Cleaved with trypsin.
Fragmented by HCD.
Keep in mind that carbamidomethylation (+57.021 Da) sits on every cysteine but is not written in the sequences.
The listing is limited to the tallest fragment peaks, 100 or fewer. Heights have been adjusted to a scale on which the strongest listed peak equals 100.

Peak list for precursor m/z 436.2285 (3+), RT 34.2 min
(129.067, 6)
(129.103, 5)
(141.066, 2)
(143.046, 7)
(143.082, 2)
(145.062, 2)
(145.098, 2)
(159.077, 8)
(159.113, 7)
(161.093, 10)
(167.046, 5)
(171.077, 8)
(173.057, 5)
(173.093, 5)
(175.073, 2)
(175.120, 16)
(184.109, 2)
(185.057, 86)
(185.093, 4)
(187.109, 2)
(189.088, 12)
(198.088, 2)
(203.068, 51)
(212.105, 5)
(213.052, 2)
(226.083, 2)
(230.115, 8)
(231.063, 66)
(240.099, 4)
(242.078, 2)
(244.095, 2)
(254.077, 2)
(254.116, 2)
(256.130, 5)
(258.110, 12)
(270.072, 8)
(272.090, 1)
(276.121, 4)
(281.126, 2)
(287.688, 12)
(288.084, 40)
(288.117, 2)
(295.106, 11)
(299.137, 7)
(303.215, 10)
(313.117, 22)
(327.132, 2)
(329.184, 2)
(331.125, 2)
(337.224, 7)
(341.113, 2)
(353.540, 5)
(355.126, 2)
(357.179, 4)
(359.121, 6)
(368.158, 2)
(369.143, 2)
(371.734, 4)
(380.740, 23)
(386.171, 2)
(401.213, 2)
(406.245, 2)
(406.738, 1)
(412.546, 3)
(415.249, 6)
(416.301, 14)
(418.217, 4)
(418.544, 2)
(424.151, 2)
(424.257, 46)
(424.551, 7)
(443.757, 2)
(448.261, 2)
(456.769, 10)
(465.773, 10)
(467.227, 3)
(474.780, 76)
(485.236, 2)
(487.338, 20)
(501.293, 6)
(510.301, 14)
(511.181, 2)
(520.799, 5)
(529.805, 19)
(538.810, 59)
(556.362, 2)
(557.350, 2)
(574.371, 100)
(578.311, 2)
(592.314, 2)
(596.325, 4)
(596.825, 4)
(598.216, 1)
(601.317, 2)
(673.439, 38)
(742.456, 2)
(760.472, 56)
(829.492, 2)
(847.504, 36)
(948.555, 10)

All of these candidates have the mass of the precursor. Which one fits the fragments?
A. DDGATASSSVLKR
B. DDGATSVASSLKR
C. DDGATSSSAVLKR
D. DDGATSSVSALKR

The answer is DDGATSSVSALKR, option D.

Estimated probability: 99%
Assignments: y5+ 574.371, y9++ 474.780, b2+ 231.063, y11++ 538.810, y7+ 760.472, a2+ 203.068, y8++ 424.257, b3+ 288.084, y6+ 673.439, y8+ 847.504, y7++ 380.740, y4+ 487.338, y11-H2O++ 529.805, y1+ 175.120, y3+ 416.301, y10++ 510.301, int TS 189.088, int TSS-H2O 258.110, y5++ 287.688, y9-H2O++ 465.773, y9+ 948.555, int TS-CO 161.093, y2+ 303.215, int TS-H2O 171.077, int SA 159.077, int GAT 230.115, b3-H2O+ 270.072, y6++ 337.224, int SV-CO 159.113, y8-H2O++ 415.249, int GA 129.067, y10-H2O++ 501.293, b4+ 359.121, int DG 173.057, int GAT-H2O 212.105, int AT 173.093, y7-H2O++ 371.734, y12++ 13C 596.825, int TSS 276.121, y12++ 596.325, b4-H2O+ 341.113, int DGA 244.095, y5-H2O+ 556.362, a4+ 331.125, int SS 175.073, int SV 187.109, int SA-H2O 141.066, int AT-CO 145.098, b2-H2O+ 213.052, y8-H2O+ 829.492, int DG-CO 145.062, y7-H2O+ 742.456